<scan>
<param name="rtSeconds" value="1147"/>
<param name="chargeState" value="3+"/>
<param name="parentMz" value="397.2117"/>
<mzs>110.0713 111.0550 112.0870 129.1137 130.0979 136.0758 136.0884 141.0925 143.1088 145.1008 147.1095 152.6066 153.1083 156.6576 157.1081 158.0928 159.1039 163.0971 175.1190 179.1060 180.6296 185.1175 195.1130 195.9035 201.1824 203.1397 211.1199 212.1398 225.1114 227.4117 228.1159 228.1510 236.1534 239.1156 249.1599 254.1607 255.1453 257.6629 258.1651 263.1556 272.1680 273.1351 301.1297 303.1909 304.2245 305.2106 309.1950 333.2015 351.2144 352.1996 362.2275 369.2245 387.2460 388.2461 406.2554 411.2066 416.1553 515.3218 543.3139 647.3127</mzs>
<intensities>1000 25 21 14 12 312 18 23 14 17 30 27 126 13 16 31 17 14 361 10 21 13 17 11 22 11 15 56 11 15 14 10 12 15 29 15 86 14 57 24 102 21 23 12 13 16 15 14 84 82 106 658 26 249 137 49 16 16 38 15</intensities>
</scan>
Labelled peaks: 175.1190 (y1 +R) | 272.1680 (y2 +P) | 369.2245 (y3 +P) | 185.1175 (y3^2+) | 647.3127 (y5 +YD) | 406.2554 (b1 +(itraq8)-T) | 543.3139 (b2 +H) | 411.2066 (b4^2+ +YD) | 157.1081 (y1-H2O) | 158.0928 (y1-NH3) | 254.1607 (y2-H2O) | 255.1453 (y2-NH3) | 351.2144 (y3-H2O) | 352.1996 (y3-NH3) | 263.1556 (b2-H2O^2+) | 515.3218 (a2) | 195.1130 (PP internal) | 273.1351 (HY-CO internal) | 301.1297 (HY internal) | 416.1553 (HYD internal) | 110.0713 (immonium H) | 112.0870 (immonium R-NH3) | 129.1137 (immonium R) | 136.0758 (immonium Y) | 305.2106 (tag ion)
Assignment: (itraq8)-THYDPPR (prob. 0.95)
Modified residues: an iTRAQ 8-plex tag on the N-terminus
Elemental formula: C46[13C]7H80N15[15N]O15
Theoretical neutral mass: 1188.6194 Da
Intensity explained: 74%
Bond coverage: 5 of 6
Order not shown by the fragments: Y3-D4

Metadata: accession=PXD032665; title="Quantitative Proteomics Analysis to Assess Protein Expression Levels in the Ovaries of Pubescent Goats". Sample from Capra hircus. Sample details: strain: Anhui white goat; material: ovary; itraq mix: prepubertal and pubertal ovaries. The peptides result from digestion with trypsin. Instrument used: Q Exactive HF.